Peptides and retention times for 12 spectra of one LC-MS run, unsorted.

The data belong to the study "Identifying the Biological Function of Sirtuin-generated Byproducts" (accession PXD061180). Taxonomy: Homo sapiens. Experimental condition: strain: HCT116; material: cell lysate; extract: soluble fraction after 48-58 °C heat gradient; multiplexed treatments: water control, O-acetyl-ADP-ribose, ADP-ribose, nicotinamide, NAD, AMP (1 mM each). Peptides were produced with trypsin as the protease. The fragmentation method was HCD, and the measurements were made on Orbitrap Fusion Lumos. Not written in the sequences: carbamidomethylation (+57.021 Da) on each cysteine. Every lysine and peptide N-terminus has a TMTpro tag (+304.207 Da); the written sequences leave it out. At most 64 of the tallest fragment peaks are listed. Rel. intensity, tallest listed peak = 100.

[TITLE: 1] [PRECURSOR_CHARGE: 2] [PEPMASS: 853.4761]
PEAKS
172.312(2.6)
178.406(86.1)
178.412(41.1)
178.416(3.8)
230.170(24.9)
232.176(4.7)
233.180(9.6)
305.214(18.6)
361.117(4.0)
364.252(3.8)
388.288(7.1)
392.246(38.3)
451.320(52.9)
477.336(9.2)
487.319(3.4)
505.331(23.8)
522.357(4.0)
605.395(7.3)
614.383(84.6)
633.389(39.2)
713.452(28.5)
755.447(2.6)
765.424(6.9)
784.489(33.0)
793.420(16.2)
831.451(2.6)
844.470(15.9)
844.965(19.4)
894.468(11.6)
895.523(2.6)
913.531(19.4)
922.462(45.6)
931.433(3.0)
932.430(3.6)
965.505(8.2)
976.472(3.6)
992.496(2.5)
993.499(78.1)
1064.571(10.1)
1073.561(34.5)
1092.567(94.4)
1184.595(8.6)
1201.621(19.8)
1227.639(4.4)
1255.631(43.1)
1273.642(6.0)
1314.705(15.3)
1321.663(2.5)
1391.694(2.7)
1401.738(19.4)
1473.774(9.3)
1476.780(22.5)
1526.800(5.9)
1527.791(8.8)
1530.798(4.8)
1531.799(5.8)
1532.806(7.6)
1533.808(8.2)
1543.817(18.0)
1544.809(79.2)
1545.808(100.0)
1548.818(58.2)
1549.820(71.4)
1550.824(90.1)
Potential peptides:
1. SLQCEAVYK	confident, 99%
Labelled peaks:
m/z 305.214: cleaved tag
m/z 361.117: internal CEA
m/z 364.252: a(1)
m/z 392.246: b(1)
m/z 451.320: y(1)
m/z 477.336: a(2)
m/z 487.319: b(2)-18
m/z 505.331: b(2)
m/z 605.395: a(3)
m/z 614.383: y(2)
m/z 633.389: b(3)
m/z 713.452: y(3)
m/z 765.424: a(4)
m/z 784.489: y(4)
m/z 793.420: b(4)
m/z 844.470: precursor-18(2+)
m/z 844.965: precursor-17(2+)
m/z 894.468: a(5)
m/z 895.523: y(5)-18
m/z 913.531: y(5)
m/z 922.462: b(5)
m/z 965.505: a(6)
m/z 976.472: b(6)-17
m/z 993.499: b(6)
m/z 1064.571: a(7)
m/z 1073.561: y(6)
m/z 1092.567: b(7)
m/z 1184.595: y(7)-17
m/z 1201.621: y(7)
m/z 1227.639: a(8)
m/z 1255.631: b(8)
m/z 1314.705: y(8)
RT: 23.2 min

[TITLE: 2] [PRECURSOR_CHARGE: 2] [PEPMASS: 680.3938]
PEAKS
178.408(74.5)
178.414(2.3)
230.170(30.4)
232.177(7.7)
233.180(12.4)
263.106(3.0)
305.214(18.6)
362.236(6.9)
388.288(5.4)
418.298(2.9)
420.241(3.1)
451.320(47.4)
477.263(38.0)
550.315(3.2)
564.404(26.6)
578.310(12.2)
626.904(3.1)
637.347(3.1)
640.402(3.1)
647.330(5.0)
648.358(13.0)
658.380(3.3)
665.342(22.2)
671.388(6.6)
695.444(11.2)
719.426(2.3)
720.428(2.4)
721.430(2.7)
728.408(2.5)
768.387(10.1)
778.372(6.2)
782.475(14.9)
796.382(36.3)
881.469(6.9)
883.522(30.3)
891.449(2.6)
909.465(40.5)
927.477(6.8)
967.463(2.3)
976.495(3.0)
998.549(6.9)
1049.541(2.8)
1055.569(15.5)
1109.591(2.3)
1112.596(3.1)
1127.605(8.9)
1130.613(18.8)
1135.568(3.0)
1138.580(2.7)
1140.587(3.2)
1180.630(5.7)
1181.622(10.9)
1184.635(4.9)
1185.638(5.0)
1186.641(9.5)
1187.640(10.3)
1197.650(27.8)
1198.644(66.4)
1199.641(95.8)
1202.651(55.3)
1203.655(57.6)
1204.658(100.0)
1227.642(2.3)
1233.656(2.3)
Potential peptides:
1. GDTSMLK	confident, 99%
Labelled peaks:
m/z 305.214: cleaved tag
m/z 362.236: b(1)
m/z 451.320: y(1)
m/z 477.263: b(2)
m/z 550.315: a(3)
m/z 564.404: y(2)
m/z 578.310: b(3)
m/z 637.347: a(4)
m/z 647.330: b(4)-18
m/z 665.342: b(4)
m/z 671.388: precursor-18(2+)
m/z 695.444: y(3)
m/z 768.387: a(5)
m/z 778.372: b(5)-18
m/z 782.475: y(4)
m/z 796.382: b(5)
m/z 881.469: a(6)
m/z 883.522: y(5)
m/z 891.449: b(6)-18
m/z 909.465: b(6)
m/z 998.549: y(6)
RT: 18.6 min

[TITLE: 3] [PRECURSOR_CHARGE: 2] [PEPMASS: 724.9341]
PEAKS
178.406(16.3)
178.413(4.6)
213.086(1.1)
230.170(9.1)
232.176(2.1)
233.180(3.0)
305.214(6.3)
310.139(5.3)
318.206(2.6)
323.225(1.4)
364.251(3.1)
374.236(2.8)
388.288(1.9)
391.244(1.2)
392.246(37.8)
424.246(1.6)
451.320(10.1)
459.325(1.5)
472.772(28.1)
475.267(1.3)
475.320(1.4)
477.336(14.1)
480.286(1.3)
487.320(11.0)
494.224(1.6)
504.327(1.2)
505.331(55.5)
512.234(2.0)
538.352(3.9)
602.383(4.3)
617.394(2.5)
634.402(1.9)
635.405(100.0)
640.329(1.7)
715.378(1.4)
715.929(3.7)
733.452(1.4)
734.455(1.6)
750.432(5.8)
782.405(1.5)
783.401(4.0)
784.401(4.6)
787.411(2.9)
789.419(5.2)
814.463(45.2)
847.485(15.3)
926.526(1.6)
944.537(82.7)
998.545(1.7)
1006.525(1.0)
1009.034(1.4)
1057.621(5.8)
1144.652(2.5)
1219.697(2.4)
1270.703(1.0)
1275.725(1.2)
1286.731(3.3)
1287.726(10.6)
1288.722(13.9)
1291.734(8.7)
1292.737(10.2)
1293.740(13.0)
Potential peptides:
1. SLPPDPSK	confident, 99%
Labelled peaks:
m/z 213.086: internal PD
m/z 305.214: cleaved tag
m/z 310.139: internal PPD
m/z 364.251: a(1)
m/z 392.246: b(1)
m/z 424.246: y(5)(2+)
m/z 451.320: y(1)
m/z 472.772: y(6)(2+)
m/z 477.336: a(2)
m/z 487.320: b(2)-18
m/z 494.224: internal PPDPS
m/z 505.331: b(2)
m/z 538.352: y(2)
m/z 602.383: b(3)
m/z 617.394: y(3)-18
m/z 635.405: y(3)
m/z 715.929: precursor-18(2+)
m/z 750.432: y(4)
m/z 814.463: b(5)
m/z 847.485: y(5)
m/z 926.526: y(6)-18
m/z 944.537: y(6)
m/z 998.545: b(7)
m/z 1057.621: y(7)
RT: 17.9 min

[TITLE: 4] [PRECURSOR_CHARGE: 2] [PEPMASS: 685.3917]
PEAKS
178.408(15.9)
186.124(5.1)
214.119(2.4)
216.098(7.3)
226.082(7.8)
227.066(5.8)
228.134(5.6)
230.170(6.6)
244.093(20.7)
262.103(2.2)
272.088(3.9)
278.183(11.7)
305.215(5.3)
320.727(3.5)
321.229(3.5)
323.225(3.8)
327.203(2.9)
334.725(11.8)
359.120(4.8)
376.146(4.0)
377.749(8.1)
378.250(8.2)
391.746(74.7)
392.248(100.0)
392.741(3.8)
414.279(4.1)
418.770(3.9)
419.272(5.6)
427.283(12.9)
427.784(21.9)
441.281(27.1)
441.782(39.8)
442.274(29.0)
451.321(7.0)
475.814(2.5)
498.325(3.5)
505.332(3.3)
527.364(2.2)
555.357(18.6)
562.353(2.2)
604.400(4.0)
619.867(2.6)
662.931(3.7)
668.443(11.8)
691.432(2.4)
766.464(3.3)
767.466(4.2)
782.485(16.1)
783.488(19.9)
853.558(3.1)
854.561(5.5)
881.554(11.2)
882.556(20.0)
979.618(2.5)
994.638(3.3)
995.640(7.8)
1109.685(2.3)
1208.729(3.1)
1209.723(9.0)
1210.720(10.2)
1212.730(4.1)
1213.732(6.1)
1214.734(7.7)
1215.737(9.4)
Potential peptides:
1. HLLNVINEN	confident, 99%
Labelled peaks:
m/z 244.093: y(2)-18
m/z 262.103: y(2)
m/z 305.215: cleaved tag
m/z 327.203: internal LNV
m/z 359.120: y(3)-17
m/z 376.146: y(3)
m/z 391.746: b(4)(2+)
m/z 414.279: a(1)
m/z 441.281: b(5)(2+)
m/z 442.274: b(1)
m/z 527.364: a(2)
m/z 555.357: b(2)
m/z 668.443: b(3)
m/z 782.485: b(4)
m/z 853.558: a(5)
m/z 881.554: b(5)
m/z 994.638: b(6)
RT: 39.1 min

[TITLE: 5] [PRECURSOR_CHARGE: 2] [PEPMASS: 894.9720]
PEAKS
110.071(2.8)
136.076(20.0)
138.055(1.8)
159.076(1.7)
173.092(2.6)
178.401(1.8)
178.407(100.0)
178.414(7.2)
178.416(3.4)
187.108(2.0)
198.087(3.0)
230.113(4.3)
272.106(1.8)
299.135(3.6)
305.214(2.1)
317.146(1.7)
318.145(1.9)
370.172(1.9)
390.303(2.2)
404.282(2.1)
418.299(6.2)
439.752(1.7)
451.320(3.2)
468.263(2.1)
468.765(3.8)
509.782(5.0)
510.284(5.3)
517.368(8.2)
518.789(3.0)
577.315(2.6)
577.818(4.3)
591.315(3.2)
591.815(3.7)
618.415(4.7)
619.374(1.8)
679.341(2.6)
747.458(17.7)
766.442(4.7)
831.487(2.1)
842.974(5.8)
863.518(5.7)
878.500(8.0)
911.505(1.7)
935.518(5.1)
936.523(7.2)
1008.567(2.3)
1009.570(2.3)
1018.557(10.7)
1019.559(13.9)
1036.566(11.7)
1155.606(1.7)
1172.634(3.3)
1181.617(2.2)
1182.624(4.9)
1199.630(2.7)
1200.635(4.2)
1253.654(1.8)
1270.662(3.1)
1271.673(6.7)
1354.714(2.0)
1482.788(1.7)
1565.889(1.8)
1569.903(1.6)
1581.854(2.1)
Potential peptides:
1. LVTEMGTYATQSAL	confident, 99%
Labelled peaks:
m/z 136.076: Imm-Y
m/z 299.135: internal TQS-18
m/z 305.214: cleaved tag
m/z 317.146: internal TQS
m/z 390.303: a(1)
m/z 418.299: b(1)
m/z 517.368: b(2)
m/z 618.415: b(3)
m/z 747.458: b(4)
m/z 878.500: b(5)
m/z 935.518: b(6)
m/z 1008.567: a(7)
m/z 1009.570: a(7) 13C
m/z 1018.557: b(7)-18
m/z 1036.566: b(7)
m/z 1181.617: b(8)-18
m/z 1199.630: b(8)
m/z 1270.662: b(9)
RT: 77.9 min

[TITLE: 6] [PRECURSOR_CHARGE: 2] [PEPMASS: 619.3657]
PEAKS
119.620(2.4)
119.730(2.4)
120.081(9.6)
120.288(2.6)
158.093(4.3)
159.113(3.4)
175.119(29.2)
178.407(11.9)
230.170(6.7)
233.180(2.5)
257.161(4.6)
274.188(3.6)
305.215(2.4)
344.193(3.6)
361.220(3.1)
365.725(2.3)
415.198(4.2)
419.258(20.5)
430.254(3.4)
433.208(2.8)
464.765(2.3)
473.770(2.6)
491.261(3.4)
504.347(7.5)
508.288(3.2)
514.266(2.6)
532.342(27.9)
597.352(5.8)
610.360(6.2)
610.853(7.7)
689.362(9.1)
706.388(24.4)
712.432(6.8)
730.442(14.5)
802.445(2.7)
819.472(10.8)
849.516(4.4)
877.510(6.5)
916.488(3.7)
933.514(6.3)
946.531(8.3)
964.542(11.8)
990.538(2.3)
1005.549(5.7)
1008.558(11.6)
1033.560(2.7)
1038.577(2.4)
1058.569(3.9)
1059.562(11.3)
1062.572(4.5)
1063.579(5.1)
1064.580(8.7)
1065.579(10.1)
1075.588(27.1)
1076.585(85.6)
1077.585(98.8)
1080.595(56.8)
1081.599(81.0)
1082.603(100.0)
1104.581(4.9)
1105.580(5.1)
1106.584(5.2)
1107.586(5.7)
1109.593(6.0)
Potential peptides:
1. NLPTFSVR	confident, 99%
Labelled peaks:
m/z 120.081: Imm-F
m/z 158.093: y(1)-17
m/z 175.119: y(1)
m/z 257.161: y(2)-17
m/z 274.188: y(2)
m/z 305.215: cleaved tag
m/z 344.193: y(3)-17
m/z 361.220: y(3)
m/z 419.258: b(1)
m/z 433.208: internal PTFS
m/z 491.261: y(4)-17
m/z 504.347: a(2)
m/z 508.288: y(4)
m/z 532.342: b(2)
m/z 610.360: precursor-18(2+)
m/z 610.853: precursor-17(2+)
m/z 689.362: y(6)-17
m/z 706.388: y(6)
m/z 712.432: b(4)-18
m/z 730.442: b(4)
m/z 802.445: y(7)-17
m/z 819.472: y(7)
m/z 849.516: a(5)
m/z 877.510: b(5)
m/z 946.531: b(6)-18
m/z 964.542: b(6)
RT: 40.6 min

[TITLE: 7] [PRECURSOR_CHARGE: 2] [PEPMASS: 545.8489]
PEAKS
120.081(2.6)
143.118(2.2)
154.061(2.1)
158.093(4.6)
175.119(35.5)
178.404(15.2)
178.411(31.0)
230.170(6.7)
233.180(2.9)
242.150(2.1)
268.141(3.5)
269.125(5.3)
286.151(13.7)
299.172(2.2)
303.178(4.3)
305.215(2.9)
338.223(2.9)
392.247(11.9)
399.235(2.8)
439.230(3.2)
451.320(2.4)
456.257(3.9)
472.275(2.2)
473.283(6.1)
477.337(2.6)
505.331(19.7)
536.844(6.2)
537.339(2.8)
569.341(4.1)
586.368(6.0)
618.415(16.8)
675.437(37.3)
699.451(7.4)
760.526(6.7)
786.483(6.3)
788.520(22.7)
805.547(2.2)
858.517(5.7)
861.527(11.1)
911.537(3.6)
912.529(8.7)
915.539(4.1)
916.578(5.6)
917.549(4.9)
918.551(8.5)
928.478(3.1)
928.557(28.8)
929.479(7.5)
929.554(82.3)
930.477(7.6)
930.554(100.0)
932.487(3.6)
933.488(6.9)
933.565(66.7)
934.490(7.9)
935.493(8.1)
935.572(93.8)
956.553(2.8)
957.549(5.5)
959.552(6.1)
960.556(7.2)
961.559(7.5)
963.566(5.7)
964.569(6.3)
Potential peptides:
1. SIIGLQR	confident, 99%
Labelled peaks:
m/z 158.093: y(1)-17
m/z 175.119: y(1)
m/z 286.151: y(2)-17
m/z 299.172: internal GLQ
m/z 303.178: y(2)
m/z 305.215: cleaved tag
m/z 392.247: b(1)
m/z 399.235: y(3)-17
m/z 456.257: y(4)-17
m/z 473.283: y(4)
m/z 477.337: a(2)
m/z 505.331: b(2)
m/z 536.844: precursor-18(2+)
m/z 537.339: precursor-17(2+)
m/z 569.341: y(5)-17
m/z 586.368: y(5)
m/z 618.415: b(3)
m/z 675.437: b(4)
m/z 699.451: y(6)
m/z 760.526: a(5)
m/z 788.520: b(5)
m/z 916.578: b(6)
RT: 26.2 min

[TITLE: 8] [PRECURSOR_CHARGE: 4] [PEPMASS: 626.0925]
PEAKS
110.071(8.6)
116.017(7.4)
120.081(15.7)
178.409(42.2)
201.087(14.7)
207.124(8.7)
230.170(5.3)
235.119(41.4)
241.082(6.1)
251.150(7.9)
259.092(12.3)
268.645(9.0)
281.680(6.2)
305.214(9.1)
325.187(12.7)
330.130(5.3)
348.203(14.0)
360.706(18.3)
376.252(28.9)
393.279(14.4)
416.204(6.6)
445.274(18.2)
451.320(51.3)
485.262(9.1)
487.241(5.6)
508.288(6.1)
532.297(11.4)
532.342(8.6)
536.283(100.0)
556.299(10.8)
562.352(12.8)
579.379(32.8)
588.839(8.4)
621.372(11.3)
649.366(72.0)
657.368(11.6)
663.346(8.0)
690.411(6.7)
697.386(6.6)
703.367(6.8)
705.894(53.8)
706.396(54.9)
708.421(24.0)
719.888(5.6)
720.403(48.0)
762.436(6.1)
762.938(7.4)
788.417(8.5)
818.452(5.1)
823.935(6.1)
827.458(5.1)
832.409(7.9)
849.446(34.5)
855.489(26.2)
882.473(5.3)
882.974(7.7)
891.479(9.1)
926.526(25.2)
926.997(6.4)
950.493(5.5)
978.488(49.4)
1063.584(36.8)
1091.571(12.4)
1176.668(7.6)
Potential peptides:
1. ACLAEELPHIHAFEQK	confident, 99%
Labelled peaks:
m/z 110.071: Imm-H
m/z 120.081: Imm-F
m/z 201.087: internal AE
m/z 207.124: internal PH-28
m/z 235.119: internal PH
m/z 241.082: internal EE-18
m/z 251.150: internal HI
m/z 259.092: internal EE
m/z 281.680: y(2)-17(2+)
m/z 305.214: cleaved tag
m/z 330.130: internal AEE
m/z 348.203: internal LPH
m/z 376.252: b(1)
m/z 451.320: y(1)
m/z 485.262: internal PHIH
m/z 508.288: a(2)
m/z 532.297: y(6)(2+)
m/z 536.283: b(2)
m/z 556.299: internal PHIHA
m/z 562.352: y(2)-17
m/z 579.379: y(2)
m/z 588.839: y(7)(2+)
m/z 621.372: a(3)
m/z 649.366: b(3)
m/z 657.368: y(8)(2+)
m/z 663.346: b(9)(2+)
m/z 690.411: y(3)-18
m/z 697.386: y(9)-17(2+)
m/z 703.367: internal PHIHAF
m/z 705.894: y(9)(2+)
m/z 706.396: y(9)(2+) 13C
m/z 708.421: y(3)
m/z 719.888: b(10)(2+)
m/z 720.403: b(4)
m/z 762.436: y(10)(2+)
m/z 762.938: y(10)(2+) 13C
m/z 788.417: b(11)(2+)
m/z 818.452: y(11)-17(2+)
m/z 823.935: b(12)(2+)
m/z 849.446: b(5)
m/z 855.489: y(4)
m/z 882.473: y(12)-18(2+)
m/z 882.974: y(12)-17(2+)
m/z 891.479: y(12)(2+)
m/z 926.526: y(5)
m/z 926.997: y(13)(2+)
m/z 950.493: a(6)
m/z 978.488: b(6)
m/z 1063.584: y(6)
m/z 1091.571: b(7)
m/z 1176.668: y(7)
RT: 58.5 min

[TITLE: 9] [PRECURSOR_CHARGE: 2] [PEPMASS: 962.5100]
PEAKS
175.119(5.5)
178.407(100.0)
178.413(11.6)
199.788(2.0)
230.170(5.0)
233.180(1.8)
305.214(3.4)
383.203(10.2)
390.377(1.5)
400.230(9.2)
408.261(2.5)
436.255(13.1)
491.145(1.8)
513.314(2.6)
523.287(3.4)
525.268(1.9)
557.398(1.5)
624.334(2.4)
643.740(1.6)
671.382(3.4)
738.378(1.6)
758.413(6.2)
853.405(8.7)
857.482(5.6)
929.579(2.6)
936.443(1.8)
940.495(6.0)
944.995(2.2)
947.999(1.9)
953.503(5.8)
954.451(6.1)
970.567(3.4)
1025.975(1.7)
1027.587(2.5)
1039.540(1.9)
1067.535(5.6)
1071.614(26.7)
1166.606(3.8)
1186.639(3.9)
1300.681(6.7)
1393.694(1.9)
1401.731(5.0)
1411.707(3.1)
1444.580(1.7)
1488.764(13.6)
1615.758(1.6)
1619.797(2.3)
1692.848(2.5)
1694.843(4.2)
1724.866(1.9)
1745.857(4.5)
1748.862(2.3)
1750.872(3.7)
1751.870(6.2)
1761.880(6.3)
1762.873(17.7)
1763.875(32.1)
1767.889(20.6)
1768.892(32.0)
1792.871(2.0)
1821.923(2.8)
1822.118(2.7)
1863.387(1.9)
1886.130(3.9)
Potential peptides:
1. MSTNDTIVSGTLPQR	confident, 99%
Labelled peaks:
m/z 175.119: y(1)
m/z 305.214: cleaved tag
m/z 383.203: y(3)-17
m/z 400.230: y(3)
m/z 408.261: a(1)
m/z 436.255: b(1)
m/z 513.314: y(4)
m/z 523.287: b(2)
m/z 624.334: b(3)
m/z 671.382: y(6)
m/z 738.378: b(4)
m/z 758.413: y(7)
m/z 853.405: b(5)
m/z 857.482: y(8)
m/z 936.443: b(6)-18
m/z 953.503: precursor-18(2+)
m/z 954.451: b(6)
m/z 970.567: y(9)
m/z 1039.540: a(7)
m/z 1067.535: b(7)
m/z 1071.614: y(10)
m/z 1166.606: b(8)
m/z 1186.639: y(11)
m/z 1300.681: y(12)
m/z 1393.694: b(11)-18
m/z 1401.731: y(13)
m/z 1411.707: b(11)
m/z 1488.764: y(14)
RT: 34.9 min

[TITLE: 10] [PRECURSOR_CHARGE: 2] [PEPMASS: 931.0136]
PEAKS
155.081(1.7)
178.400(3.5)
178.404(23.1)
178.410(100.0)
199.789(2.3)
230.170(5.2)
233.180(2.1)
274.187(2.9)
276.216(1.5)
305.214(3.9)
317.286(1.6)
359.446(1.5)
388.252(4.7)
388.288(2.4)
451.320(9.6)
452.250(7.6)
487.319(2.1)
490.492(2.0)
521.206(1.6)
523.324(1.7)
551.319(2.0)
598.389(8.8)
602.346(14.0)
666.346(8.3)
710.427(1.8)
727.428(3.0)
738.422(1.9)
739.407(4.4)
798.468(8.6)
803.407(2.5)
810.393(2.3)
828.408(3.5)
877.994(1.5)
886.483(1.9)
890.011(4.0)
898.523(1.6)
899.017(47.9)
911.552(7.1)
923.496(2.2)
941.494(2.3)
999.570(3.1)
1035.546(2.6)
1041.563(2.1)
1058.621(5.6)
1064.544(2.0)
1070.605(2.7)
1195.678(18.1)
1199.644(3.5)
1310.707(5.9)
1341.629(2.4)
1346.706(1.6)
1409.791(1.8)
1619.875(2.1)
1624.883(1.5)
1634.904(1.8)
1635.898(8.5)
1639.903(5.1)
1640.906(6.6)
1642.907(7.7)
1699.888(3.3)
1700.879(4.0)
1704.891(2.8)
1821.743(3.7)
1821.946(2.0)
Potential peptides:
1. M[Oxidation]VN[Deamidated]HFIAEFK	confident, 99%
Labelled peaks:
m/z 305.214: cleaved tag
m/z 451.320: y(1)
m/z 452.250: b(1)
m/z 487.319: b(2)-64
m/z 523.324: a(2)
m/z 551.319: b(2)
m/z 598.389: y(2)
m/z 602.346: b(3)-64
m/z 666.346: b(3)
m/z 727.428: y(3)
m/z 739.407: b(4)-64
m/z 798.468: y(4)
m/z 803.407: b(4)
m/z 899.017: precursor-64(2+)
m/z 911.552: y(5)
m/z 1058.621: y(6)
m/z 1195.678: y(7)
m/z 1199.644: b(8)-64
m/z 1310.707: y(8)
m/z 1346.706: b(9)-64
RT: 51.0 min

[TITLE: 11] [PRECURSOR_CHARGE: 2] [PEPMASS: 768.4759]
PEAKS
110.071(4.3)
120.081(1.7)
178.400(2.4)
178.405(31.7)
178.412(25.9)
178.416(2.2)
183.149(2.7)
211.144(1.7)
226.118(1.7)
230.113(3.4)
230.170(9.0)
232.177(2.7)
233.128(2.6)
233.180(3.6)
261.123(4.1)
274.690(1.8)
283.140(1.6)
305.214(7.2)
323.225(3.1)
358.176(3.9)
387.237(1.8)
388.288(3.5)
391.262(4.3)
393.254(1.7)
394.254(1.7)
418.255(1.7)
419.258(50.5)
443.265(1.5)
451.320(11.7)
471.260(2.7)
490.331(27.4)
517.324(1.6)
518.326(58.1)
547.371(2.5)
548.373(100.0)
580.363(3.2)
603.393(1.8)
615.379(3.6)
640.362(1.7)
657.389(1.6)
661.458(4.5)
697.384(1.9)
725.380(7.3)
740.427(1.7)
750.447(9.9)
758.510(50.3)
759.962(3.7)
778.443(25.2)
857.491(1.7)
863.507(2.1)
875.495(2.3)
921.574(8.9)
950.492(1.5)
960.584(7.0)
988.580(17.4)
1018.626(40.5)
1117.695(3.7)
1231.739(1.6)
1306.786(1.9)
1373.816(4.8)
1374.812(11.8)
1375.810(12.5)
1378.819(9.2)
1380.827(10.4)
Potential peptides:
1. NVPYPLPK	confident, 99%
Labelled peaks:
m/z 183.149: internal PL-28
m/z 211.144: internal PL
m/z 233.128: internal PY-28
m/z 261.123: internal PY
m/z 305.214: cleaved tag
m/z 358.176: internal PYP
m/z 391.262: a(1)
m/z 419.258: b(1)
m/z 451.320: y(1)
m/z 471.260: internal PYPL
m/z 490.331: a(2)
m/z 518.326: b(2)
m/z 548.373: y(2)
m/z 615.379: b(3)
m/z 661.458: y(3)
m/z 750.447: a(4)
m/z 758.510: y(4)
m/z 759.962: precursor-17(2+)
m/z 778.443: b(4)
m/z 857.491: b(5)-18
m/z 875.495: b(5)
m/z 921.574: y(5)
m/z 960.584: a(6)
m/z 988.580: b(6)
m/z 1018.626: y(6)
m/z 1117.695: y(7)
RT: 46.0 min

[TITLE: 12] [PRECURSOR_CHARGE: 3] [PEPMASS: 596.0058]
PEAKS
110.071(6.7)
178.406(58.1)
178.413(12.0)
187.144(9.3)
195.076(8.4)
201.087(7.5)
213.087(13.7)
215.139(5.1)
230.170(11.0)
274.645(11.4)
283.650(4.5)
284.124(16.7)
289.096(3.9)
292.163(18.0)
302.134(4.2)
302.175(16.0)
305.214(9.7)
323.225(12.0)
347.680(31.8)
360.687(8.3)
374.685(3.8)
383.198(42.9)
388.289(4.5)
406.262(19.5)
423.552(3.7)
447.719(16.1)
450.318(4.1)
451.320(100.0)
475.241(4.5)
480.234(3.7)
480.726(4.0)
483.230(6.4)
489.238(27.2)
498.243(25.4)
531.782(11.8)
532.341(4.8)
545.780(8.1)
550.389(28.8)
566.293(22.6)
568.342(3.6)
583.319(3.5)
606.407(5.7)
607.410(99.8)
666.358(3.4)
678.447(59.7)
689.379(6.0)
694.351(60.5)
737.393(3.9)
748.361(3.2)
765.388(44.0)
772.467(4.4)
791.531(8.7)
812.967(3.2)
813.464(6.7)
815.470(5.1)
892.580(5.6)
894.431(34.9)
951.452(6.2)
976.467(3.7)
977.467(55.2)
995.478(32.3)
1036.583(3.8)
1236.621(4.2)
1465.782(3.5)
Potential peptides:
1. TCQAETLAGVK	confident, 99%
Labelled peaks:
m/z 187.144: internal TL-28
m/z 201.087: internal AE
m/z 215.139: internal TL
m/z 284.124: internal AET-18
m/z 289.096: internal CQ
m/z 302.134: internal AET
m/z 305.214: cleaved tag
m/z 406.262: b(1)
m/z 451.320: y(1)
m/z 550.389: y(2)
m/z 566.293: b(2)
m/z 607.410: y(3)
m/z 666.358: a(3)
m/z 678.447: y(4)
m/z 694.351: b(3)
m/z 737.393: a(4)
m/z 748.361: b(4)-17
m/z 765.388: b(4)
m/z 791.531: y(5)
m/z 892.580: y(6)
m/z 894.431: b(5)
m/z 977.467: b(6)-18
m/z 995.478: b(6)
m/z 1236.621: b(9)
RT: 24.8 min